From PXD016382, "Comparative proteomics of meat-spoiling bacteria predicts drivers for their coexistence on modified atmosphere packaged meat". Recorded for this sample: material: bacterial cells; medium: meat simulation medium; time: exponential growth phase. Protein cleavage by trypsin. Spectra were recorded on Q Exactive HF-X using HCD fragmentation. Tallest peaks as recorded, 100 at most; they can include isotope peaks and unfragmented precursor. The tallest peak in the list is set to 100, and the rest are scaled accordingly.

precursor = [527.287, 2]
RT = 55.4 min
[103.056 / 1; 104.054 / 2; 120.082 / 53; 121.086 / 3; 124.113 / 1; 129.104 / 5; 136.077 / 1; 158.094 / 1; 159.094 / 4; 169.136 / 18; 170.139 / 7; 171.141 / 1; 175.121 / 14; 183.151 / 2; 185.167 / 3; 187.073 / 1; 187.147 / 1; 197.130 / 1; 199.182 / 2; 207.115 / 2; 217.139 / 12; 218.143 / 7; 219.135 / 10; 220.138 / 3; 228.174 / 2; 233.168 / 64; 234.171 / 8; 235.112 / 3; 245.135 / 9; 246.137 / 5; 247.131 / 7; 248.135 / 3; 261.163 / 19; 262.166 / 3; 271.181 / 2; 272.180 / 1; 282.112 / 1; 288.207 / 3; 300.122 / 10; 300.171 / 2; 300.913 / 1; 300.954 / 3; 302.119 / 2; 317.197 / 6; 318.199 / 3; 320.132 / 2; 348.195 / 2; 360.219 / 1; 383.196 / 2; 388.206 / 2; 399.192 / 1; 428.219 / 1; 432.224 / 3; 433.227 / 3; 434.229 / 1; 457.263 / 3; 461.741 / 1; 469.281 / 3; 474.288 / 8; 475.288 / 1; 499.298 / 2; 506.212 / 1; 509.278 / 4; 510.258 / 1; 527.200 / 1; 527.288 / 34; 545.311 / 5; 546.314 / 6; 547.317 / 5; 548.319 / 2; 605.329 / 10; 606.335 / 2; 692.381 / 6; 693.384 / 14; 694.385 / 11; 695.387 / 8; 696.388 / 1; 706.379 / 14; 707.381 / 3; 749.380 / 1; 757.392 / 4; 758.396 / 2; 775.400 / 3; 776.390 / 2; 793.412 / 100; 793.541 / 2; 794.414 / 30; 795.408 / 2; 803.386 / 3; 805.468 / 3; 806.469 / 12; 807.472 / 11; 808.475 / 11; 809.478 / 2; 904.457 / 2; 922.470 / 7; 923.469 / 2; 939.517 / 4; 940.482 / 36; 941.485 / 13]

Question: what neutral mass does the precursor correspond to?
1052.559 Da, the result of (m/z minus 1.00728) times 2.

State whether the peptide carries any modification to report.
No, none to report.

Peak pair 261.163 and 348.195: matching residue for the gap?
Spacing 87.032 -> serine (S), residue mass 87.032.

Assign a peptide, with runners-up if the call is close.
* IFSTMWLR, 99%

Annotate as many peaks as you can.
104.054 -> Imm-M; 120.082 -> Imm-F; 121.086 -> Imm-F iso1; 158.094 -> y1-NH3+; 159.094 -> Imm-W; 175.121 -> y1+; 207.115 -> FS-CO internal; 233.168 -> a2+; 234.171 -> a2+ iso1; 235.112 -> FS internal; 261.163 -> b2+; 262.166 -> b2+ iso1; 271.181 -> y2-NH3+; 288.207 -> y2+; 302.119 -> STM-H2O internal; 320.132 -> STM internal; 348.195 -> b3+; 388.206 -> y6-H2O++; 457.263 -> y3-NH3+; 461.741 -> y7-H2O++; 474.288 -> y3+; 475.288 -> y3+ iso1; 506.212 -> STMW internal; 527.288 -> precursor++; 605.329 -> y4+; 606.335 -> y4+ iso1; 706.379 -> y5+; 707.381 -> y5+ iso1; 775.400 -> y6-H2O+; 776.390 -> y6-NH3+; 793.412 -> y6+; 794.414 -> y6+ iso1; 922.470 -> y7-H2O+; 923.469 -> y7-H2O+ iso1; 940.482 -> y7+; 941.485 -> y7+ iso1

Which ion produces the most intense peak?
The peak at m/z 793.412 belongs to y6+, i.e. the last 6 residues (STMWLR), charge 1+.

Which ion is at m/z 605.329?
That's y4+ at m/z 605.329, in other words the last 4 residues (MWLR), charge 1+.